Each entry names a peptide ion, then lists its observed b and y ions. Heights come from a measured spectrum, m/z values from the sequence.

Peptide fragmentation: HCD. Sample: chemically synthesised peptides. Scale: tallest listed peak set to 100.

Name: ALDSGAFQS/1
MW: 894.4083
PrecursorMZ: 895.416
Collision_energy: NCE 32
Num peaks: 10
185.128 25 b2+
234.108 46 y2+
300.155 47 b3+
381.177 47 y3+
387.187 13 b4+
444.209 43 b5+
452.214 17 y4+
515.246 100 b6+
662.314 35 b7+
790.373 13 b8+

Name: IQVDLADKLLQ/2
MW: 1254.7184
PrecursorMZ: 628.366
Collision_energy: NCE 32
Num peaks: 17
147.076 31 y1+
242.150 100 b2+
260.160 12 y2+
341.218 12 b3+
456.245 8 b4+
501.340 9 y4+
569.329 2 b5+
571.824 1 y10++
616.366 14 y5+
640.366 2 b6+
687.404 22 y6+
800.488 13 y7+
883.488 7 b8+
915.515 27 y8+
996.572 16 b9+
1014.583 39 y9+
1109.656 6 b10+

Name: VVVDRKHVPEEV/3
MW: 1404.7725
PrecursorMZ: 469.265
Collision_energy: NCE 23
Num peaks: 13
118.086 18 y1+
199.144 15 b2+
247.129 2 y2+
467.285 11 b8++
473.224 11 y4+
497.277 3 y8++
554.791 4 y9++
580.333 23 b10++
604.325 87 y10++
644.854 100 b11++
653.859 36 y11++
834.494 3 b7+
933.563 5 b8+

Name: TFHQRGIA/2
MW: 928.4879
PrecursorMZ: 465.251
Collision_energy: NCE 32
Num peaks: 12
249.123 5 b2+
335.675 2 b5++
341.193 100 y6++
364.185 9 b6++
386.182 7 b3+
414.727 14 y7++
416.262 7 y4+
420.727 5 b7++
544.320 45 y5+
681.379 72 y6+
727.363 4 b6+
828.448 5 y7+

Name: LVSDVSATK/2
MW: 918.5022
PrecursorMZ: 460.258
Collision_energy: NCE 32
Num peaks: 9
147.113 3 y1+
213.160 19 b2+
248.160 13 y2+
319.198 9 y3+
406.230 15 y4+
505.298 19 y5+
620.325 7 y6+
707.357 100 y7+
806.425 15 y8+

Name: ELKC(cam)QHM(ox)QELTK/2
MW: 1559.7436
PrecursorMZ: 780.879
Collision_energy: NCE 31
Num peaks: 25
147.113 35 y1+
243.134 10 b2+
248.160 100 y2+
361.245 45 y3+
371.229 10 b3+
490.287 20 y4+
531.260 25 b4+
536.239 13 b8++
595.768 16 y9++
600.760 27 b9++
618.346 25 y5+
657.302 18 b10++
659.318 12 b5+
659.816 95 y10++
707.826 22 b11++
716.358 35 y11++
765.381 30 y6+
796.377 24 b6+
902.440 43 y7+
1030.499 23 y8+
1071.471 10 b8+
1190.529 52 y9+
1200.514 14 b9+
1313.598 14 b10+
1318.624 13 y10+

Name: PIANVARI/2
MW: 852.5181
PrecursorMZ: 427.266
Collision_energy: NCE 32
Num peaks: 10
132.102 4 y1+
211.144 14 b2+
282.181 4 b3+
288.203 1 y2+
359.240 4 y3+
396.224 1 b4+
458.309 5 y4+
572.352 16 y5+
643.389 100 y6+
756.473 30 y7+

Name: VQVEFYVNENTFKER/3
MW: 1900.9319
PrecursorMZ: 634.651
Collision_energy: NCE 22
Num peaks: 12
228.134 33 b2+
327.203 6 b3+
456.245 2 b4+
519.254 2 y8++
568.788 5 y9++
650.320 9 y10++
723.854 16 y11++
788.376 32 y12++
837.910 100 y13++
901.939 5 y14++
1037.501 3 y8+
1136.569 1 y9+

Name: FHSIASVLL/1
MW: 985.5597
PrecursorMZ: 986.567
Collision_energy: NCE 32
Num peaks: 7
285.135 100 b2+
372.167 55 b3+
485.251 22 b4+
556.288 46 b5+
643.320 24 b6+
742.388 32 b7+
855.472 19 b8+

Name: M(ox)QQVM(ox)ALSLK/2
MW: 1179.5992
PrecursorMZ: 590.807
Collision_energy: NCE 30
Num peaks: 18
147.113 48 y1+
260.197 30 y2+
276.101 98 b2+
347.229 87 y3+
389.231 2 y7++
404.160 51 b3+
460.313 24 y4+
503.228 18 b4+
517.289 7 y9++
531.350 46 y5+
650.264 8 b5+
678.385 74 y6+
721.301 11 b6+
777.454 92 y7+
834.385 7 b7+
905.512 100 y8+
921.417 2 b8+
1033.571 15 y9+

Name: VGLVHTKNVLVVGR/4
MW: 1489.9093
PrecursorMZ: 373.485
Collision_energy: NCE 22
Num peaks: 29
157.097 5 b2+
166.108 5 y3++
175.119 6 y1+
215.642 5 y4++
232.140 21 y2+
253.658 1 b5++
270.181 4 b3+
316.859 1 b9+++
331.209 83 y3+
354.554 11 b10+++
374.896 4 y10+++
387.577 1 b11+++
407.919 3 y11+++
425.251 15 b8++
430.277 100 y4+
445.614 4 y12+++
464.621 48 y13+++
474.785 17 b9++
493.311 1 y9++
506.309 1 b5+
531.327 23 b10++
543.361 15 y5+
561.841 7 y10++
580.861 4 b11++
611.375 3 y11++
642.430 1 y6+
735.451 1 b7+
849.494 5 b8+
948.562 1 b9+

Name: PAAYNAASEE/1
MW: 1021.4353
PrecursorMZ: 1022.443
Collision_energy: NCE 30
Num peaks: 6
169.097 38 b2+
240.134 100 b3+
403.198 44 b4+
517.241 45 b5+
588.278 75 b6+
659.315 52 b7+